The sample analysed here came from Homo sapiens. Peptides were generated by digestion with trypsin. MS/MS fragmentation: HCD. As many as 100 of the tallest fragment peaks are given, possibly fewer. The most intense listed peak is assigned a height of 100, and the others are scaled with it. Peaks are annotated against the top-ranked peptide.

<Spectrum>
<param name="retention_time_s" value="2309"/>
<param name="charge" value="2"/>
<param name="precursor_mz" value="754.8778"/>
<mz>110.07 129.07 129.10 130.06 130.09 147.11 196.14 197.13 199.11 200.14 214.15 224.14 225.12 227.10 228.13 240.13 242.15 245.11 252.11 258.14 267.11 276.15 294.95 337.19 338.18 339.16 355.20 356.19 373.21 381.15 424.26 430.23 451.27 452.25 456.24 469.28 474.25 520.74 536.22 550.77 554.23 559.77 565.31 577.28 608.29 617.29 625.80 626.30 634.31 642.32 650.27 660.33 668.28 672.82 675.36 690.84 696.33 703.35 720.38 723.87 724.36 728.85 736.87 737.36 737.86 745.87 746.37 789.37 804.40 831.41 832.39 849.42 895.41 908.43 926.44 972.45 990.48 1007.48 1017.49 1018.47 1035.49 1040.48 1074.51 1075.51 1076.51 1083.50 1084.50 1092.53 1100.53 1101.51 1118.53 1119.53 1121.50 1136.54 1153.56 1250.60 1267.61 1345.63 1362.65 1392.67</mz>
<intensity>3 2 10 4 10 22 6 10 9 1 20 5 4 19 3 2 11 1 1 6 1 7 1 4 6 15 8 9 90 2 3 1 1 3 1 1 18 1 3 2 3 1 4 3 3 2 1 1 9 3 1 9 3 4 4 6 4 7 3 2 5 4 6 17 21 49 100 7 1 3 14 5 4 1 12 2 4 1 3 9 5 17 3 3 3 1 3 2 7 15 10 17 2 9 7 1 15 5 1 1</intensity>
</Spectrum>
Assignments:
147.11 y1
276.15 y2
373.21 y3
474.25 y4
660.33 y5
789.37 y6
926.44 y7
1040.48 y8
520.74 y8^2
1153.56 y9
577.28 y9^2
1267.61 y10
634.31 y10^2
690.84 y11^2
242.15 b2
356.19 b3
469.28 b4
720.38 b6
849.42 b7
1035.49 b8
1136.54 b9
1362.65 b11
129.10 y1-H2O
130.09 y1-NH3
258.14 y2-H2O
355.20 y3-H2O
456.24 y4-H2O
642.32 y5-H2O
908.43 y7-H2O
625.80 y10-NH3^2
224.14 b2-H2O
225.12 b2-NH3
338.18 b3-H2O
339.16 b3-NH3
451.27 b4-H2O
452.25 b4-NH3
565.31 b5-H2O
703.35 b6-NH3
831.41 b7-H2O
832.39 b7-NH3
1017.49 b8-H2O
1018.47 b8-NH3
1118.53 b9-H2O
1119.53 b9-NH3
559.77 b9-H2O^2
1345.63 b11-NH3
672.82 b11-H2O^2
214.15 a2
745.87 prec-H2O^2
746.37 prec-NH3^2
199.11 internal TP
200.14 internal LN-CO
227.10 internal PE
228.13 internal LN
252.11 internal NH
267.11 internal HE
381.15 internal NHE
554.23 internal HEWT
110.07 imm(H)
626.30 y10-NH3^2 iso1
ID: QLNLNHEWTPEK (confidence 0.99)
Mass error: -0.6 ppm
Intensity explained: 79%
Bonds covered: 11 of 11
Protein: Volume-regulated anion channel subunit LRRC8E (LRRC8E, Q6NSJ5)
Taxon: Homo sapiens
Precursor neutral mass: 1507.741 Da
Order taken from the database: none